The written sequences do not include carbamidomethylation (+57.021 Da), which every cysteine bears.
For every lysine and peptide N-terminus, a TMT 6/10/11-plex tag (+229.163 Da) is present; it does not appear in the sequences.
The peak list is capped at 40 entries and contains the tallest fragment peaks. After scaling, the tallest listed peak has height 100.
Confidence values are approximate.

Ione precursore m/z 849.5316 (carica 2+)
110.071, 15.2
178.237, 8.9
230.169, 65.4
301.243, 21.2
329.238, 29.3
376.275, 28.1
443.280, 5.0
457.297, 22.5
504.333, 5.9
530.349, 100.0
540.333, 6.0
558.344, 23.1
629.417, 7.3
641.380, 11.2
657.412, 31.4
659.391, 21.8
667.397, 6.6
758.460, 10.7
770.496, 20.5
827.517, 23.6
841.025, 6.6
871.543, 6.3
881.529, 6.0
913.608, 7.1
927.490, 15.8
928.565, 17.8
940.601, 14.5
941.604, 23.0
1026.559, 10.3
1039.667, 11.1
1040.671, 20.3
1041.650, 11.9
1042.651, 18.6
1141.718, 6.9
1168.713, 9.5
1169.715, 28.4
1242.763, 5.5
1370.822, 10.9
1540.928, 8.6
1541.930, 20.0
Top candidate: VQTVLGLVEPGK - 99%
Precursor error: -0.4 ppm
Explained intensity: 69%
Cleavages seen: 10 of 11
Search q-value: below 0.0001
Source protein: N-acetyltaurine hydrolase (PTER, A0ABI7YS32)
Position in protein: 23-34
Observed mass: 1697.049 Da
Residues whose order the peaks leave open: P10-G11
Fragment ions: 530.349 [y3+], 230.169 [whole tag], 657.412 [b4+], 329.238 [b1+], 376.275 [y1+], 827.517 [b6+], 558.344 [b3+], 457.297 [b2+], 659.391 [y4+], 301.243 [a1+], 770.496 [b5+], 928.565 [y7+], 940.601 [b7+], 1041.650 [y8+], 641.380 [y4-H2O+], 1039.667 [b8+], 758.460 [y5+], 1168.713 [b9+], 629.417 [a4+], 841.025 [precursor-NH3++], 871.543 [y6+], 540.333 [b3-H2O+]

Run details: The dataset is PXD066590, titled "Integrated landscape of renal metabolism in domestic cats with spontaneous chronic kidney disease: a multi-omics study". Taxonomy: Felis catus. Experimental condition: material: kidney cortex. Digested with trypsin. Spectra were acquired on Orbitrap Fusion Lumos.